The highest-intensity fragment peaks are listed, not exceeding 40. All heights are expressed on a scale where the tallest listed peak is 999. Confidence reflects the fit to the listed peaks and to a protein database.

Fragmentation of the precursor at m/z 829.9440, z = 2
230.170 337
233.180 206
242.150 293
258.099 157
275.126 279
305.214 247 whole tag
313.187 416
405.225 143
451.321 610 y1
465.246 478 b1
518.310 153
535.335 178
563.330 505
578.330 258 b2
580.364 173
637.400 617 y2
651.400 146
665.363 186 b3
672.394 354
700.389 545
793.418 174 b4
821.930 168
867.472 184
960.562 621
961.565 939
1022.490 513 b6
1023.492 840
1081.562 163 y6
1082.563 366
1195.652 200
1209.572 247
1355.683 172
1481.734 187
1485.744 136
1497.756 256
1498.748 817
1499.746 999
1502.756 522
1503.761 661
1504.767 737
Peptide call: [+304.2071]-C[+57.0215]LSQNDWK[+304.2071] (0.99)
Mods: a TMTpro tag on the N-terminus, carbamidomethylation on C1 and a TMTpro tag on K8; Elemental formula: C60[13C]14H117N15[15N]4O21S; Calculated monoisotopic mass: 1657.8743 Da; Precursor error: -0.5 ppm; Share of listed intensity explained: 21%; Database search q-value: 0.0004; Order taken from the database: N5-D6

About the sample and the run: Biological source: Mus musculus. Conditions of this sample: extract: streptavidin-enriched biotinylated proteins; fraction: fraction 7. Enzyme used for proteolysis: trypsin. These are HCD spectra.